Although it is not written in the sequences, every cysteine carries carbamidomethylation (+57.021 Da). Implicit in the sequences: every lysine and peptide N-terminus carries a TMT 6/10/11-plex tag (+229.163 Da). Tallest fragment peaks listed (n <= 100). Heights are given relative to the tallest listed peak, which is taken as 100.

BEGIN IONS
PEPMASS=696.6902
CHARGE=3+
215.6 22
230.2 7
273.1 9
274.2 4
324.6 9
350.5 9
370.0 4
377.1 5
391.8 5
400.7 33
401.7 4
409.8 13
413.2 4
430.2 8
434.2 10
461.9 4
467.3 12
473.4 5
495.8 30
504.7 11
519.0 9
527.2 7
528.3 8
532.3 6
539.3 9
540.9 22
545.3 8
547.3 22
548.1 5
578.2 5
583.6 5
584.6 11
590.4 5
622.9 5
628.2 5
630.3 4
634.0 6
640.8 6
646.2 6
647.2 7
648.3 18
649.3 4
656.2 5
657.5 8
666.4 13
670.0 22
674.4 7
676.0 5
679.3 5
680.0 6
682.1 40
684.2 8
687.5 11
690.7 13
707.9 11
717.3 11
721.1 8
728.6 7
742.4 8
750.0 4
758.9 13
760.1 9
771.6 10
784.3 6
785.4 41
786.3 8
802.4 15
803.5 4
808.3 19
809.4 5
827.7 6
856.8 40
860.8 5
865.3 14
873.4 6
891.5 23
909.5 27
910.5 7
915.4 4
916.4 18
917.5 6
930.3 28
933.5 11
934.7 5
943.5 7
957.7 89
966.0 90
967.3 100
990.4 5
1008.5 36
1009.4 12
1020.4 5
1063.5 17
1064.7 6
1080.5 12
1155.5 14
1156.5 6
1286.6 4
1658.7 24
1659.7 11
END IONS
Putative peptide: FGLTCTVFMGAEDVRR
Confidence: 99%
Error: -0.4 ppm
Intensity explained: 49%
Bond coverage: 13 of 15
From protein: Tryptophan synthase (TRP5, P00931)
Location: 423-438
Precursor neutral mass: 2087.049 Da
Order taken from the database: G10-A11, V14-R15
Fragment ions: 215.6 (y3^2); 273.1 (y4^2); 324.6 (b4^2); 377.1 (b1); 413.2 (y3-NH3); 430.2 (y3); 434.2 (b2); 467.3 (y8^2); 527.2 (y4-H2O); 528.3 (y4-NH3); 540.9 (y9^2); 545.3 (y4); 547.3 (b3); 548.1 (b3+i); 578.2 (b8^2); 590.4 (y10^2); 630.3 (b4-H2O); 640.8 (y11^2); 648.3 (b4); 649.3 (b4+i); 656.2 (y5-H2O); 674.4 (y5); 690.7 (p-H2O^3); 707.9 (b11^2); 771.6 (y13^2); 784.3 (y7-H2O); 785.4 (y7-NH3); 786.3 (y7-NH3+i); 802.4 (y7); 803.5 (y7+i); 808.3 (b5); 809.4 (b5+i); 856.8 (y15^2); 909.5 (b6); 910.5 (b6+i); 915.4 (y8-H2O); 933.5 (y8); 957.7 (b15^2); 990.4 (b7-H2O); 1008.5 (b7); 1009.4 (b7+i); 1063.5 (y9-NH3); 1080.5 (y9); 1155.5 (b8); 1156.5 (b8+i); 1286.6 (b9); 1658.7 (b13); 1659.7 (b13+i)

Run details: The sample was taken from Saccharomyces cerevisiae. Reduction (TCEP), alkylation (iodoacetamide), chloroform-methanol cleanup, trypsin digestion, Sep-Pak desalting, TMT 2-plex labelling, basic-pH C18 fractionation into super-fractions, nano-LC C18 on Orbitrap Fusion/Lumos with CID MS2 ion trap and SPS-HCD MS3 (multinotch). Conditions of this sample: run type: fraction series; method: TMT 2-plex, multinotch SPS-MS3, Orbitrap Fusion; fraction: super-fraction 1. Low-resolution MS/MS; allow 0.5 m/z on fragment masses.